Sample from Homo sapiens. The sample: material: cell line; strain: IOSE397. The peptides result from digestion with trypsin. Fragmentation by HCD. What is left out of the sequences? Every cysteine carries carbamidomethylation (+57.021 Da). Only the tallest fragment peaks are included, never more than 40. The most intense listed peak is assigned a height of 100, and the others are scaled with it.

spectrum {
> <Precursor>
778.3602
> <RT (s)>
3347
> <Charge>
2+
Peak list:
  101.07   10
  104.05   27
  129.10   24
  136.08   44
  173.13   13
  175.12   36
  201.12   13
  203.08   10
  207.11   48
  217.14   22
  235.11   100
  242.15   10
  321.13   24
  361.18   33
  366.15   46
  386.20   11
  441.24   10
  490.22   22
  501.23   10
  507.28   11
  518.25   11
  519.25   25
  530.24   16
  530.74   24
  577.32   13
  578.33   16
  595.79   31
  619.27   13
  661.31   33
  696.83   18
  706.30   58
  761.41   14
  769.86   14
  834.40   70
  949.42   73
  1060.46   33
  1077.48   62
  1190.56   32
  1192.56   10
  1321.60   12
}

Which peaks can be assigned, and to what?
175.12 → y1
361.18 → y3
490.22 → y4
619.27 → y5
706.30 → y6
834.40 → y7
949.42 → y8
1077.48 → y9
1190.56 → y10
595.79 → y10²⁺
1321.60 → y11
661.31 → y11²⁺
696.83 → y12²⁺
235.11 → b2
366.15 → b3
1060.46 → y9-NH3
530.24 → y9-H2O²⁺
530.74 → y9-NH3²⁺
207.11 → a2
203.08 → internal-AM
242.15 → internal-LQ
101.07 → immonium Q
104.05 → immonium M
136.08 → immonium Y

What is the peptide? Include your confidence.
YAMLQDKSEEGER
Posterior probability: 99%

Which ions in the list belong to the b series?
b2 and b3.

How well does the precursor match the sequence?
Since the calculated m/z is 778.3565, the error works out to +4.8 ppm.